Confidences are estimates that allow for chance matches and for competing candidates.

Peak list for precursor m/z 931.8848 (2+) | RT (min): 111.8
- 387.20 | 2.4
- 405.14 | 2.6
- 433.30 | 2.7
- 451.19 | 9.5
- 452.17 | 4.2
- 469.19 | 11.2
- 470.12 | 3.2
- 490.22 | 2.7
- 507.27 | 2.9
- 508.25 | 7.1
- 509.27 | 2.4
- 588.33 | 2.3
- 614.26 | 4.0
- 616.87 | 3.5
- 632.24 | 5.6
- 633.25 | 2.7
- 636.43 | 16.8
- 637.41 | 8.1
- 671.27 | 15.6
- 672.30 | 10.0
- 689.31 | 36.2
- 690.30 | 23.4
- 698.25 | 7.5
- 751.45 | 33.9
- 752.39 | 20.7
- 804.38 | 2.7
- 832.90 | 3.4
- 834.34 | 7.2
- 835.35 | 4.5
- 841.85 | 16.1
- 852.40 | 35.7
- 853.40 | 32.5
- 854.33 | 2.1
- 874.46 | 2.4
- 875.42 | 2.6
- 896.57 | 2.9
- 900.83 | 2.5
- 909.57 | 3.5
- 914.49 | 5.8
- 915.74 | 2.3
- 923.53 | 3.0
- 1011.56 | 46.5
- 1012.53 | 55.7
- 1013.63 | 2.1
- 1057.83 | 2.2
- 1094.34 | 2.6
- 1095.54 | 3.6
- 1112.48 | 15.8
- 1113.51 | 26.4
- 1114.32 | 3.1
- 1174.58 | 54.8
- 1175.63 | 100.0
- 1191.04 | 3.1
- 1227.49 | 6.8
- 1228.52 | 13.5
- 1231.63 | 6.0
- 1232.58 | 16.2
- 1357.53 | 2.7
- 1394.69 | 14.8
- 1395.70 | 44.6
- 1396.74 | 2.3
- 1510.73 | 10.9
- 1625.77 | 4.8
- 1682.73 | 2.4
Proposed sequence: [TMT6plex]-GGYEDPYYGYDDGY
Reliability: almost certain, 99%
PTMs: a TMT 6/10/11-plex tag on the N-terminus
Monoisotopic mass: 1861.7522 Da
Error: +1.5 ppm
Explained intensity: 45%
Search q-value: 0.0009
Protein: Heterogeneous nuclear ribonucleoprotein R (HNRNPR, O43390)
Residues: 484-497
Precursor neutral mass: 1861.755 Da
Peak annotations: b8 (1174.58), b7 (1011.56), y6 (689.31), y7 (852.40), b5 (751.45), b5 M+1 (752.39), b4 (636.43), y9 (1112.48), y6-H2O (671.27), b10 (1394.69), y4 (469.19), y4-H2O (451.19), b4 M+1 (637.41), y7-H2O (834.34), y10 (1227.49), b9 (1231.63), y5 (632.24), y7-H2O M+1 (835.35), y5-H2O (614.26), y4 M+1 (470.12), b3 (507.27), y5 M+1 (633.25)

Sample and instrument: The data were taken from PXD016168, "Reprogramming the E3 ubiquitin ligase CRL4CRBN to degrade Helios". The sample under study is from Homo sapiens. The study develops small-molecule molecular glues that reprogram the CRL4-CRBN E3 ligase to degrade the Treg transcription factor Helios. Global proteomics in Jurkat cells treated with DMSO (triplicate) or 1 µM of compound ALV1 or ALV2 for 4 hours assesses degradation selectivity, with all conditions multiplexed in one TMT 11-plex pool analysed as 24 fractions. Conditions of this sample: run type: fraction series; strain: Jurkat; material: cells; health: T-cell acute lymphoblastic leukemia cell line; time: 4 hours; tmt channels: vehicle (DMSO) x3, ALV1 1 µM, ALV2 1 µM; fraction: 21. The proteins were cleaved with trypsin. The instrument was Orbitrap Fusion Lumos, and the fragmentation method was CID. MS2 resolution: low (0.5 m/z tolerance).